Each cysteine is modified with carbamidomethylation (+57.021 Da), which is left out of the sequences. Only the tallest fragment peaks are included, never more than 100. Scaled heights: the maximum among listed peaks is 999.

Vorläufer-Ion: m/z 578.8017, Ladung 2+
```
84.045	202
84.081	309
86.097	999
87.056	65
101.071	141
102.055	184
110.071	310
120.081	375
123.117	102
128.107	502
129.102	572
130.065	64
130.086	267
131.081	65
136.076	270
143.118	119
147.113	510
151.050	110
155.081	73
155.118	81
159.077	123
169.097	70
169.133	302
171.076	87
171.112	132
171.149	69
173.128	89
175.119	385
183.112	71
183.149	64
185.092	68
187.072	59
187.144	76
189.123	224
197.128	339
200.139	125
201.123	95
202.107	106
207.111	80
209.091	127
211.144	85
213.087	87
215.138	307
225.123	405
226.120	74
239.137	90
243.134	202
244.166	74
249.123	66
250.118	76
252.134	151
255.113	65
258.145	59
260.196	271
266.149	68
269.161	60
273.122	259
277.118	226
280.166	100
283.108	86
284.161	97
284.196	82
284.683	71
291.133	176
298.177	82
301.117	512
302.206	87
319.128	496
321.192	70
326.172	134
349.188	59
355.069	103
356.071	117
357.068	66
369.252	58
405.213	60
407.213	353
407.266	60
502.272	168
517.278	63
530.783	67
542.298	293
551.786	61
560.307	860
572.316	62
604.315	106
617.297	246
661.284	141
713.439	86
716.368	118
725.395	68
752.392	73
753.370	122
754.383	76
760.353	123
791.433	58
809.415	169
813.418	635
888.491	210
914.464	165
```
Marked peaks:
y1 +R	175.12
y4 +VNN	502.27
y5 +D	617.30
y6 +V	716.37
y7 +P	813.42
y7^2	407.21
y8 +T	914.46
b2 +(ac)-IS	243.13
b2-18	225.12
b3-18	326.17
a1	128.11
a2	215.14
TPV-18 internal	280.17
TPV internal	298.18
L/I immonium	86.10
N immonium	87.06
Ranked matches:
* (ac)-ISTPVDVNNR (80%)

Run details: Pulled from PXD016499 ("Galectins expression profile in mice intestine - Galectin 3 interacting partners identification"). In terms of species, the sample is from Mus musculus. Recorded for this sample: strain: C57BL/6; material: jejunum enterocytes. The protease used was trypsin. Fragmentation used: HCD.